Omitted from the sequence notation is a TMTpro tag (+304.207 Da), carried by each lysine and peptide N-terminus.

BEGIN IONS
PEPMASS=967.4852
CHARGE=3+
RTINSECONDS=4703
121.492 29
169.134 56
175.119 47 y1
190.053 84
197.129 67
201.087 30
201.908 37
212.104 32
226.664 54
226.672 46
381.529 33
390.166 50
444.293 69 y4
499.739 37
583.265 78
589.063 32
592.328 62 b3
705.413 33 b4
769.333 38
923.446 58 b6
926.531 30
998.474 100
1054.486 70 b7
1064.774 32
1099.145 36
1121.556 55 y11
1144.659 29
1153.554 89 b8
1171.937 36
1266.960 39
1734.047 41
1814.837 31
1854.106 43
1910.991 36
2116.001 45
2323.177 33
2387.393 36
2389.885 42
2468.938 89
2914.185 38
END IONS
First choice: AESIDCMVPVTESLLCTGSTDGVIR
Probability: 0.90
Mods: only the fixed ones
Formula: C115[13C]7H207N29[15N]2O43S3
Calculated mass: 2899.4302 Da
Mass error: +1.2 ppm
Backbone bonds with an ion: 8 of 24
Protein: WD repeat-containing protein 55 (WDR55, Q9H6Y2)
Location: 253-277
Precursor neutral mass: 2899.434 Da

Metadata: Sample species: Homo sapiens. The sample: strain: LNCaP; material: nuclear lysate. Protein cleavage by trypsin. MS instrument: Orbitrap Exploris 480 | fragmentation: HCD.